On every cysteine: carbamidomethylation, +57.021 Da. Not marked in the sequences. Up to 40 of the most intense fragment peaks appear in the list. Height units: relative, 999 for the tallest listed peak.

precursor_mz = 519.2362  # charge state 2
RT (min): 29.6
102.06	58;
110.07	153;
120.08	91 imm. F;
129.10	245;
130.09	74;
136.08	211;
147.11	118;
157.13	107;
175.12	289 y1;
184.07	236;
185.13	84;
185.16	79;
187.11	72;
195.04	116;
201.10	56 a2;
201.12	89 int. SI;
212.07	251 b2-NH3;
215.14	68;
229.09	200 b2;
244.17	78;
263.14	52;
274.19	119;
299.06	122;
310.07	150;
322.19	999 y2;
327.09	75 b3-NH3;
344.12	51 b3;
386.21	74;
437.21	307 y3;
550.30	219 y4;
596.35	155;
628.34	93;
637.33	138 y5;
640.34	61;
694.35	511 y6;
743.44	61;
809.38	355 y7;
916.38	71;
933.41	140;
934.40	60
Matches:
1) NNDGSIDFR [confident, 99%]
Modifications: none | Chemical formula: C42H64N14O17 | Share of listed intensity explained: 56% | Bond coverage: 7 of 8 | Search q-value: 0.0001 | Source protein: Lysophosphatidylcholine acyltransferase 2 (Lpcat2, Q8BYI6) | Stretches of unproven order: none

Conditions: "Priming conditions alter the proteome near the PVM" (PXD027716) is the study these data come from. Sample source (organism): Mus musculus. Proteolysis: trypsin. Peptides were fragmented with HCD and the spectra were recorded on Q Exactive HF.